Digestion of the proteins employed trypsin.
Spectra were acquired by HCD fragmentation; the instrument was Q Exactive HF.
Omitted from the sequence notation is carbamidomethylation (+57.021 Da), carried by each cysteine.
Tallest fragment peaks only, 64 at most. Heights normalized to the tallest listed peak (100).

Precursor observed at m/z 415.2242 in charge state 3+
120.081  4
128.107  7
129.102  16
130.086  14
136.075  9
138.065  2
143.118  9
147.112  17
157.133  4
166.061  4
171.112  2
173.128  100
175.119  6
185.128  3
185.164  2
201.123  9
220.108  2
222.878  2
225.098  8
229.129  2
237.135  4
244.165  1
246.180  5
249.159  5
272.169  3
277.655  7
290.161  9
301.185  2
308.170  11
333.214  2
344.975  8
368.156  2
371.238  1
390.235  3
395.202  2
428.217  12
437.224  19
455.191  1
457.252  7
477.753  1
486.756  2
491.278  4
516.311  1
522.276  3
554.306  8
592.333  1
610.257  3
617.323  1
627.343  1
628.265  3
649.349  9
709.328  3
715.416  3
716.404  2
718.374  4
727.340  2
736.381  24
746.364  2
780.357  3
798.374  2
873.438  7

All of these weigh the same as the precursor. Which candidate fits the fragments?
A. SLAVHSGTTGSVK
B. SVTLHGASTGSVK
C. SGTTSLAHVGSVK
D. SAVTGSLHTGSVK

A fits best. b and y ions with a match: 13 for A, 6 for B, 4 for C and 5 for D.

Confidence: 99%
Ions assigned:
* 147.11 = y1 +K
* 246.18 = y2 +V
* 333.21 = y3 +S
* 390.24 = y4 +G
* 491.28 = y5 +T
* 592.33 = y6 +T
* 649.35 = y7 +G
* 736.38 = y8 +S
* 873.44 = y9 +H
* 437.22 = y9^2
* 486.76 = y10^2 +V
* 522.28 = y11^2 +A
* 201.12 = b2 +SL
* 129.10 = y1-18
* 130.09 = y1-17
* 718.37 = y8-18
* 428.22 = y9-18^2
* 477.75 = y10-18^2
* 173.13 = a2
* 244.17 = a3
* 143.12 = int AV-28
* 157.13 = int LA-28
* 171.11 = int AV
* 185.13 = int LA
* 225.10 = int HS
* 237.14 = int VH
* 308.17 = int AVH
* 395.20 = int AVHS